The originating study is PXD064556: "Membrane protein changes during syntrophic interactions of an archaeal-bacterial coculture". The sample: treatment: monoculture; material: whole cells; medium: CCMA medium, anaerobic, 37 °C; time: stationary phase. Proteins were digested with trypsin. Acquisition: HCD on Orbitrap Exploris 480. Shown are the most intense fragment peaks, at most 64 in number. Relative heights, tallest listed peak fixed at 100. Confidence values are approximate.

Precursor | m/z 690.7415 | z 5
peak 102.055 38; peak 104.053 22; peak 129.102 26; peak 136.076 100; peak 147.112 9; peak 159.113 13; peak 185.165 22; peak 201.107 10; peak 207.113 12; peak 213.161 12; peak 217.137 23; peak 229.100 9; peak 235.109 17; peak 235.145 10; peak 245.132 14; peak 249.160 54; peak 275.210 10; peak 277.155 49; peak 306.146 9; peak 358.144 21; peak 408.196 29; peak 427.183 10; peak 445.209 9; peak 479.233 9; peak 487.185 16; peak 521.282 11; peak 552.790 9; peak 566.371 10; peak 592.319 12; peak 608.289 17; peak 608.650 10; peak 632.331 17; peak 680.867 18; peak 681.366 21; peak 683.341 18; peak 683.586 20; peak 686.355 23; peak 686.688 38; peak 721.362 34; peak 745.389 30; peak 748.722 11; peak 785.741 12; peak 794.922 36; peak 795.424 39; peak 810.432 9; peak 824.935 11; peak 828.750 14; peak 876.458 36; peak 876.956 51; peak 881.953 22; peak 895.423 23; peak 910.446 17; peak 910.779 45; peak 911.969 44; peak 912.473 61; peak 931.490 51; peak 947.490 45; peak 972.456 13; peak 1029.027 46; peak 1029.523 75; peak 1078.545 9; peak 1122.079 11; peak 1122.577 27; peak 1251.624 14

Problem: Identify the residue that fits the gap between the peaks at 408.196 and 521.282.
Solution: Spacing 113.086 -> leucine or isoleucine (L/I), residue mass 113.084.

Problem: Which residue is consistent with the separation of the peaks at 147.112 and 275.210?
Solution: Here the gap is 128.098, a match for lysine (K) with its residue mass of 128.095.

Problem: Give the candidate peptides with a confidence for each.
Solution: {"LYMIAEPMEESVYAAYVEGKLHDEDYKKK": 0.99}

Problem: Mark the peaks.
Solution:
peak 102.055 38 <Imm-E>; peak 104.053 22 <Imm-M>; peak 129.102 26 <y1-H2O+>; peak 136.076 100 <Imm-Y>; peak 147.112 9 <y1+>; peak 159.113 13 <n/a>; peak 185.165 22 <n/a>; peak 201.107 10 <internal PM-CO>; peak 207.113 12 <internal YA-CO>; peak 213.161 12 <n/a>; peak 217.137 23 <internal MI-CO>; peak 229.100 9 <internal PM>; peak 235.109 17 <internal YA>; peak 235.145 10 <n/a>; peak 245.132 14 <internal MI>; peak 249.160 54 <a2+>; peak 275.210 10 <y2+>; peak 277.155 49 <b2+>; peak 306.146 9 <internal YAA>; peak 358.144 21 <internal EPM>; peak 408.196 29 <b3+>; peak 427.183 10 <n/a>; peak 445.209 9 <n/a>; peak 479.233 9 <internal YMIA>; peak 487.185 16 <internal EPME>; peak 521.282 11 <b4+>; peak 552.790 9 <n/a>; peak 566.371 10 <y4+>; peak 592.319 12 <b5+>; peak 608.289 17 <n/a>; peak 608.650 10 <n/a>; peak 632.331 17 <n/a>; peak 680.867 18 <y11++>; peak 681.366 21 <y11++ iso1>; peak 683.341 18 <n/a>; peak 683.586 20 <n/a>; peak 686.355 23 <y17+++>; peak 686.688 38 <y17+++ iso1>; peak 721.362 34 <b6+>; peak 745.389 30 <y12++>; peak 748.722 11 <n/a>; peak 785.741 12 <n/a>; peak 794.922 36 <y13++>; peak 795.424 39 <y13++ iso1>; peak 810.432 9 <y6+>; peak 824.935 11 <n/a>; peak 828.750 14 <n/a>; peak 876.458 36 <y14++>; peak 876.956 51 <y14++ iso1>; peak 881.953 22 <n/a>; peak 895.423 23 <n/a>; peak 910.446 17 <y23+++>; peak 910.779 45 <y23+++ iso1>; peak 911.969 44 <y15++>; peak 912.473 61 <y15++ iso1>; peak 931.490 51 <n/a>; peak 947.490 45 <y16++>; peak 972.456 13 <n/a>; peak 1029.027 46 <y17++>; peak 1029.523 75 <y17++ iso1>; peak 1078.545 9 <y18++>; peak 1122.079 11 <y19++>; peak 1122.577 27 <y19++ iso1>; peak 1251.624 14 <n/a>

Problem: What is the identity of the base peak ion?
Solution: Peak at m/z 136.076, assigned Imm-Y: the immonium ion of tyrosine.

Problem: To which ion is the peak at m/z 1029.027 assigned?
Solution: The signal at m/z 1029.027 is annotated y17++: the last 17 residues (YAAYVEGKLHDEDYKKK), charge 2+.

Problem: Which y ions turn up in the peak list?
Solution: y1, y2, y4, y6, y11, y12, y13, y14, y15, y16, y17, y18, y19 and y23.

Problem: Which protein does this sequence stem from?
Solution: Elongation factor 2 (fusA, Q6LXI2, Methanococcus maripaludis), residues 491 to 519.